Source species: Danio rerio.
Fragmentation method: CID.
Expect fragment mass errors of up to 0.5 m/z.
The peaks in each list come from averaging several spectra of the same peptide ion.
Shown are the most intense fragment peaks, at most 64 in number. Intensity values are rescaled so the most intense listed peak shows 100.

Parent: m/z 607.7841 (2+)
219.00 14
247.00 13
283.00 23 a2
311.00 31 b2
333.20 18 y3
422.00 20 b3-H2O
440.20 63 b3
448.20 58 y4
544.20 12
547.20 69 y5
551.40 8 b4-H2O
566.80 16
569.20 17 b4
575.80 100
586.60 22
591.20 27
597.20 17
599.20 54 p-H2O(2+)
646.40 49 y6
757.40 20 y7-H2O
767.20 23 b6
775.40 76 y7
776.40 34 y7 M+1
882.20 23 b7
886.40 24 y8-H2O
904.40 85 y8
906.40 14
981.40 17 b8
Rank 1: M(+15.99)YEEVVDVSK
Certainty: confident, 99%
Modified residues: oxidation on M1 | Chemical formula: C52H83N11O20S | Calculated monoisotopic mass: 1213.5537 Da | Explained intensity: 75% | Protein match: Acetoacetyl-CoA synthetase (aacs, A3QK15) | Location: 76-85 | Protein's organism: Danio rerio | Residues whose order the peaks leave open: M1-Y2, S9-K10